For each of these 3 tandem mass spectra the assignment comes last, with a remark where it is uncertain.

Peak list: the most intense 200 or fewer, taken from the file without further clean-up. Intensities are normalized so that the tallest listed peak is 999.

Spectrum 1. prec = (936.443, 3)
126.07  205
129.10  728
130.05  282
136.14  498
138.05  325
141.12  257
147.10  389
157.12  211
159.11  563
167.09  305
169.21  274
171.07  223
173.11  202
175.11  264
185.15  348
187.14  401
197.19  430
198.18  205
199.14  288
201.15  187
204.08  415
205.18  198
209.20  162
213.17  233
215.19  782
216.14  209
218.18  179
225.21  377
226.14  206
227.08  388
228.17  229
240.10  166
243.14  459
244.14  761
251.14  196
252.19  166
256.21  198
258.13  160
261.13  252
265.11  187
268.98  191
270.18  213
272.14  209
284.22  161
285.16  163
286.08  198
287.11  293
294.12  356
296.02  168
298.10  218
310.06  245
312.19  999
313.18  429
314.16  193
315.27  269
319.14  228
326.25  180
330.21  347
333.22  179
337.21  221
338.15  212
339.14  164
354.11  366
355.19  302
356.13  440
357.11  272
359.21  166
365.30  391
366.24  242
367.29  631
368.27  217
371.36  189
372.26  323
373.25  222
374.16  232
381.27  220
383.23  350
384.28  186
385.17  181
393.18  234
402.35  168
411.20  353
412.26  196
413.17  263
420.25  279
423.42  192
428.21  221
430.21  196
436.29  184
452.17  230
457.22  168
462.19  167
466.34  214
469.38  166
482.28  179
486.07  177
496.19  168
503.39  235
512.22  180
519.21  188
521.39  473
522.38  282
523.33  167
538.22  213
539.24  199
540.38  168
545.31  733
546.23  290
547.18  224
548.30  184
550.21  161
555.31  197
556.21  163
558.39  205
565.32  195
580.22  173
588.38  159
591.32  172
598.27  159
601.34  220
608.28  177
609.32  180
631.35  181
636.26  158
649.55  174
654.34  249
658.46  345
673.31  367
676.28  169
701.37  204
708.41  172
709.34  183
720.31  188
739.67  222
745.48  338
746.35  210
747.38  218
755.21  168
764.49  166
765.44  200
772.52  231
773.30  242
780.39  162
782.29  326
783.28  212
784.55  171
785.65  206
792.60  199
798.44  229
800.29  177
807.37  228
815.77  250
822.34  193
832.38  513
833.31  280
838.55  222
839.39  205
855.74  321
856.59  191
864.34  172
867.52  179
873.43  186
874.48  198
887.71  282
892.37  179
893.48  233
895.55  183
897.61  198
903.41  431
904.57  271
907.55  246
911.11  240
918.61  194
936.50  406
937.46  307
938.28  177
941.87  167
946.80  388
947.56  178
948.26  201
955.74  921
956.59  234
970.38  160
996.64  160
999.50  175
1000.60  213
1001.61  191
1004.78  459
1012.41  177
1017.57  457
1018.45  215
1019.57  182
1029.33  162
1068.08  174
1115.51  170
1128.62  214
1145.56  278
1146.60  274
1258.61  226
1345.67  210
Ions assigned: 147.10 y1; 218.18 y2; 319.14 y3; 420.25 y4; 521.39 y5; 658.46 y6; 745.48 y7; 832.38 y8; 903.41 y9; 1017.57 y10; 1145.56 y11; 1258.61 y12; 1345.67 y13; 673.31 y13++; 772.52 y15++; 1004.78 y19++; 243.14 b2; 330.21 b3; 800.29 b7; 129.10 y1-H2O; 201.15 y2-NH3; 999.50 y10-H2O; 312.19 b3-H2O; 411.20 b4-H2O; 654.34 b6-H2O; 215.19 a2; 855.74 y16++ or y24+++; 955.74 y18++ or y19-H3PO4++; 746.35 y7 isotope; 833.31 y8 isotope; 904.57 y9 isotope; 1018.45 y10 isotope
Proposed peptides: {"ELSVQDQPSLS(ph)PTSLQNASSHTTTAK": "80%", "ELSVQDQPS(ph)LSPTSLQNASSHTTTAK": "15%"}
The doubt is over which residue is modified.

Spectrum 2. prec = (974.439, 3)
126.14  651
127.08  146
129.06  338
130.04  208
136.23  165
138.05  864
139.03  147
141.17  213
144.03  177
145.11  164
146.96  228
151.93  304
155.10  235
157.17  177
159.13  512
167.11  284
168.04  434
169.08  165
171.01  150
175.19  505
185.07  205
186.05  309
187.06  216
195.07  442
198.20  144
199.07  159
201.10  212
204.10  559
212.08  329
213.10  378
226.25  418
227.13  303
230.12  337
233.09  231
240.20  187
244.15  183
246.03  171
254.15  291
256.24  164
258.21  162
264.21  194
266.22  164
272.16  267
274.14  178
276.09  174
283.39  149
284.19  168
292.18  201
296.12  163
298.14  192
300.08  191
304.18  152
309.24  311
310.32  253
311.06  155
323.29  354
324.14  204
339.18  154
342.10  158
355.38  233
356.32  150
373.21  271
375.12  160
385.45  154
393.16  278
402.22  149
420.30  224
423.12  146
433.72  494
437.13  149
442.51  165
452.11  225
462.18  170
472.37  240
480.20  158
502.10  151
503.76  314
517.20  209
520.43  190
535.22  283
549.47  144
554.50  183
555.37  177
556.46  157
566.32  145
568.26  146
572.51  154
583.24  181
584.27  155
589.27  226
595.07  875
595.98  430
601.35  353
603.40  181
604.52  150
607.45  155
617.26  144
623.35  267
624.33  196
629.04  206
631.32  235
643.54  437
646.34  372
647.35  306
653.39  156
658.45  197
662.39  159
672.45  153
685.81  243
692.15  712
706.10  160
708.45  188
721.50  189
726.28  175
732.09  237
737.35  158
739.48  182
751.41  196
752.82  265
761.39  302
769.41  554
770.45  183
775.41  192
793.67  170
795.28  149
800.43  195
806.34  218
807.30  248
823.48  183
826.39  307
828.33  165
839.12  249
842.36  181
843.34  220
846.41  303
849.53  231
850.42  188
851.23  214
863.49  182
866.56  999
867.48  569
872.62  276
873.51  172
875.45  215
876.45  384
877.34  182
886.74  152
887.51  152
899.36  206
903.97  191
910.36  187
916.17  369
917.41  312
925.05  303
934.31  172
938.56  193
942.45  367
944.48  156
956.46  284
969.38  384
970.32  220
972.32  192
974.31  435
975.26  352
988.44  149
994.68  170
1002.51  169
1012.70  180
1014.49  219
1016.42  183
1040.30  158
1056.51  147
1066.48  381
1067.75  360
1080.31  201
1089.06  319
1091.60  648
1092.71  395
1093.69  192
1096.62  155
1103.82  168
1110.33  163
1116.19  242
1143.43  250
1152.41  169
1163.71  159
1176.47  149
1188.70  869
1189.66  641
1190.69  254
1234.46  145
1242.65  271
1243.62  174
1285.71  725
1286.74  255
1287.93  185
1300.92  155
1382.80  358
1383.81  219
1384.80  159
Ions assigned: 175.19 y1; 304.18 y2; 601.35 y5; 672.45 y6; 769.41 y7; 866.56 y8; 1091.60 y10; 1188.70 y11; 1285.71 y12; 1382.80 y13; 230.12 b2; 623.35 b5; 934.31 b8; 916.17 b18++; 157.17 y1-H2O; 751.41 y7-H2O; 662.39 b6-H3PO4; 721.50 b15-H3PO4++; 994.68 y20++ or y9; 1092.71 y10 isotope; 1189.66 y11 isotope; 1286.74 y12 isotope; 1383.81 y13 isotope
Proposed peptides: {"TQS(ph)PEHSSPGPGPEAPPPPQPPAPEAER": "55%", "TQSPEHSS(ph)PGPGPEAPPPPQPPAPEAER": "30%", "TQSPEHS(ph)SPGPGPEAPPPPQPPAPEAER": "15%"}
The doubt is over which residue is modified.

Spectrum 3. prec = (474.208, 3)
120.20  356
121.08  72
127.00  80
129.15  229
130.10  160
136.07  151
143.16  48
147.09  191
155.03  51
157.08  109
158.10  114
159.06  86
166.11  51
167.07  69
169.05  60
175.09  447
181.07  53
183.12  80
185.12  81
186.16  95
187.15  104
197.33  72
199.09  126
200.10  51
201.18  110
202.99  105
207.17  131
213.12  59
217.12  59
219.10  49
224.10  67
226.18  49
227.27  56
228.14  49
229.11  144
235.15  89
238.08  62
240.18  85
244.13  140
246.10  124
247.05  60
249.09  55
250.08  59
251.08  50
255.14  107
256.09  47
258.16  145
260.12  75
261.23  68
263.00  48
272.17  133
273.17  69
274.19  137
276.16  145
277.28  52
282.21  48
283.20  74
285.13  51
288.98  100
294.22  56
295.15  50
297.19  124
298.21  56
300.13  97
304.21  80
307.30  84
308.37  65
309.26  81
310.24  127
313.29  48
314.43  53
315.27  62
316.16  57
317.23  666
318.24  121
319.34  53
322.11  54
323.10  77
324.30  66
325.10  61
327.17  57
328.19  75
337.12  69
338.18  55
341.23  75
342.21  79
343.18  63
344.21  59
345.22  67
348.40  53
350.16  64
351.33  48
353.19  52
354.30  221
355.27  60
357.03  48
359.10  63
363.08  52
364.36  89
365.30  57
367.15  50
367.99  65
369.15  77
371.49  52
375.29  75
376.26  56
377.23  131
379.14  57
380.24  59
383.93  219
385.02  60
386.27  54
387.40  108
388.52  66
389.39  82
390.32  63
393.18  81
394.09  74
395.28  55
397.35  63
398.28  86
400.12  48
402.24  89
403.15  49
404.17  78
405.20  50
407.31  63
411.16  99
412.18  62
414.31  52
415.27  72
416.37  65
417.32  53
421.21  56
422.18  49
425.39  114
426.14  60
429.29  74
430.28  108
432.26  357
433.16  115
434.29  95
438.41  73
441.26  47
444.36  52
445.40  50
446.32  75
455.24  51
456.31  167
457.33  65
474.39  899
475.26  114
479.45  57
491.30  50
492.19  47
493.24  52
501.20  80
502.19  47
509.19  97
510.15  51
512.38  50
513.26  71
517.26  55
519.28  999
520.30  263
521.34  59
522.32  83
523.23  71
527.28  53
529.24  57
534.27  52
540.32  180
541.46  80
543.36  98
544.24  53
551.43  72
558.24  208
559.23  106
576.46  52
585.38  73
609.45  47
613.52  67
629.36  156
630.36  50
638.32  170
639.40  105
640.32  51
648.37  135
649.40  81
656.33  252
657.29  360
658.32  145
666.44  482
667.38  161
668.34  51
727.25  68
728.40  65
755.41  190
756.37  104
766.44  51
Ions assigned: 175.09 y1; 246.10 y2; 317.23 y3; 432.26 y4; 519.28 y5; 666.44 y6; 186.16 b2; 656.33 b6; 755.41 b7; 509.19 b5-H2O; 657.29 b7-H3PO4; 158.10 a2 or y1-NH3; 120.20 immonium F; 433.16 y4 isotope; 520.30 y5 isotope; 658.32 b7-H3PO4 isotope; 667.38 y6 isotope; 756.37 b7 isotope
Proposed peptides: {"KGSS(ph)SEVFSDAAR": "60%", "KGS(ph)SSEVFSDAAR": "25%", "KGSSS(ph)EVFSDAAR": "15%"}
The doubt is over which residue is modified.

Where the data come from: The sample was taken from Mus musculus. Data were collected on Orbitrap Fusion Lumos. Expect fragment mass errors of up to 0.5 m/z.